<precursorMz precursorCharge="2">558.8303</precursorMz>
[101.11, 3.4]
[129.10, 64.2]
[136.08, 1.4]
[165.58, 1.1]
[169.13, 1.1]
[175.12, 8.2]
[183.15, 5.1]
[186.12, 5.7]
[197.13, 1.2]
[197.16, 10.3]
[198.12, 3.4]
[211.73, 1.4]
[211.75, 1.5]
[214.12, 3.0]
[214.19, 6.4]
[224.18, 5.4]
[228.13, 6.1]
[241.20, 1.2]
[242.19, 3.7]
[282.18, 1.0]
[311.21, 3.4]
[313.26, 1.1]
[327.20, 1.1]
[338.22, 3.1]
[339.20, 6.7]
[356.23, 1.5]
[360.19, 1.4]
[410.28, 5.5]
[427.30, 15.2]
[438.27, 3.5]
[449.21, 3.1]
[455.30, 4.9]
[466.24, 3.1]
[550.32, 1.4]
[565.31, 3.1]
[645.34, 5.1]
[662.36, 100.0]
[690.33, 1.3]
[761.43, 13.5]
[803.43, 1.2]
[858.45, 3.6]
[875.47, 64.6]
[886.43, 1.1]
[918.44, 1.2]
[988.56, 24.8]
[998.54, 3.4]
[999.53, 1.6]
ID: KINVPVYGAR, firm, 99%
Modified residues: none | Calculated mass: 1115.6451 Da | Share of listed intensity explained: 74% | Bond coverage: 7 of 9 | From protein: Ribonuclease J (rnj, Q18BF6) | Position in protein: 91-100 | Species: Clostridioides difficile | Residues whose order the peaks leave open: Y7-A9
Matched peaks: a1 = 101.11; immonium Y = 136.08; internal VP-CO = 169.13; y1 = 175.12; internal NV-CO = 186.12; internal VP = 197.13; internal NV = 214.12; a2 = 214.19; b2-H2O = 224.18; internal IN = 228.13; b2 = 242.19; internal INV = 327.20; b3-H2O = 338.22; b3-NH3 = 339.20; b3 = 356.23; internal PVY = 360.19; a4 = 427.30; b4-NH3 = 438.27; y4-NH3 = 449.21; b4 = 455.30; y4 = 466.24; parent-NH3^2+ = 550.32; y5 = 565.31; y6-NH3 = 645.34; y6 = 662.36; y7 = 761.43; y8-NH3 = 858.45; y8 = 875.47; y9 = 988.56

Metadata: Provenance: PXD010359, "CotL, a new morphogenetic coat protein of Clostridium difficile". The sample comes from Clostridioides difficile 630. The study characterises CotL, a spore coat protein of Clostridioides difficile needed for assembly of the spore coat and exosporium. Shotgun proteomics of purified spores was used to identify spore proteins. Only one run, from strain 630 spores, is deposited here. Cleavage enzyme: trypsin. The fragmentation method was HCD, and the measurements were made on Q Exactive HF.